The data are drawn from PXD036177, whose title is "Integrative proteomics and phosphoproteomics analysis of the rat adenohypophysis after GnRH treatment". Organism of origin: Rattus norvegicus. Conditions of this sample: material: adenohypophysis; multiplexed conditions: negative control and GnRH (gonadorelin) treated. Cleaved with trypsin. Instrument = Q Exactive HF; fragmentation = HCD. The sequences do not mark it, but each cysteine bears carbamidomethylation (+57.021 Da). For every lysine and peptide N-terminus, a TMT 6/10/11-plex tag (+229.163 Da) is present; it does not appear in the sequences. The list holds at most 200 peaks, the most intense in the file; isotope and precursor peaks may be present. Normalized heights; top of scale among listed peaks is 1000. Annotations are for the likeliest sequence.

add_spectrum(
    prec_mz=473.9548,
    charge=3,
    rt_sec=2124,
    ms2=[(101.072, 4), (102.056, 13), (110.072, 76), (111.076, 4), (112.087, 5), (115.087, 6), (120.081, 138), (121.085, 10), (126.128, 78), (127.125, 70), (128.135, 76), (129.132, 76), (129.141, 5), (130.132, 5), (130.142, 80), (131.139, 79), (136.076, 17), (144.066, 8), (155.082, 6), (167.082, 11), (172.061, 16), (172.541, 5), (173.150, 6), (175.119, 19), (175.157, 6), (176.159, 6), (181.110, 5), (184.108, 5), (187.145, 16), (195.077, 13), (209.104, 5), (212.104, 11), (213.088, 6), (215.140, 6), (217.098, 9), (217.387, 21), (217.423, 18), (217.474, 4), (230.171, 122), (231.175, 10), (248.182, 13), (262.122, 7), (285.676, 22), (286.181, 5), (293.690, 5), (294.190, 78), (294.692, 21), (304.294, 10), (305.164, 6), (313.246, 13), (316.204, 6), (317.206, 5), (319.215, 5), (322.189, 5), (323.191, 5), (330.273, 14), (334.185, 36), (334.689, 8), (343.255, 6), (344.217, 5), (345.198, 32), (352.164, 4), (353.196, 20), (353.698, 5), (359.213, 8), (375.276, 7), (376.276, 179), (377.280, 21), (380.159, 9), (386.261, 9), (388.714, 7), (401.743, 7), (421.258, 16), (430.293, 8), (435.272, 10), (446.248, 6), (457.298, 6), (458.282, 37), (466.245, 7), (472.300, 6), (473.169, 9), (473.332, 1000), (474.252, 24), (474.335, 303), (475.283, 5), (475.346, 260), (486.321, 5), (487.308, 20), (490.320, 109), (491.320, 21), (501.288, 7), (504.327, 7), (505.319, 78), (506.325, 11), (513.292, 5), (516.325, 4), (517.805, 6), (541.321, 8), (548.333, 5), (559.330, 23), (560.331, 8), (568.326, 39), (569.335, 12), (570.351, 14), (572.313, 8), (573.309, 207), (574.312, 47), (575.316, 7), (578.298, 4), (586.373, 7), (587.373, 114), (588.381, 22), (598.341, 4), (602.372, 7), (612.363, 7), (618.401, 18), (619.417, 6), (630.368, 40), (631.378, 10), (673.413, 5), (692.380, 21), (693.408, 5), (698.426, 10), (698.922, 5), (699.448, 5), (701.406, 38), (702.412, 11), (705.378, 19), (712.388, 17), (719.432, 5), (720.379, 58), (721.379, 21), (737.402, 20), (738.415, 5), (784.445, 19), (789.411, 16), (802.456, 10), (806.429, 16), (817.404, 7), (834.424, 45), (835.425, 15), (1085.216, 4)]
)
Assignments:
102.056 immonium E
126.128 reporter ion
127.125 reporter ion
128.135 reporter ion
129.132 reporter ion
129.141 reporter ion
130.132 reporter ion
130.142 reporter ion
131.139 reporter ion
230.171 cleaved tag
231.175 cleaved tag 13C
359.213 b1
376.276 y1
377.280 y1 13C
472.300 b2
487.308 y2-H2O
505.319 y2
506.325 y2 13C
541.321 b3-H2O
559.330 b3
560.331 b3 13C
602.372 a4
612.363 b4-H2O
618.401 y3
630.368 b4
673.413 a5
701.406 b5
702.412 b5 13C
784.445 b6-H2O
802.456 b6
Top hit: ELSAATLEK
Posterior probability: 99%
Modifications: only the fixed ones
Elemental formula: C57[13C]8H112N12[15N]2O20
Calculated mass: 1418.8386 Da
Intensity explained: 24%
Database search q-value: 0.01
Precursor neutral mass: 1418.843 Da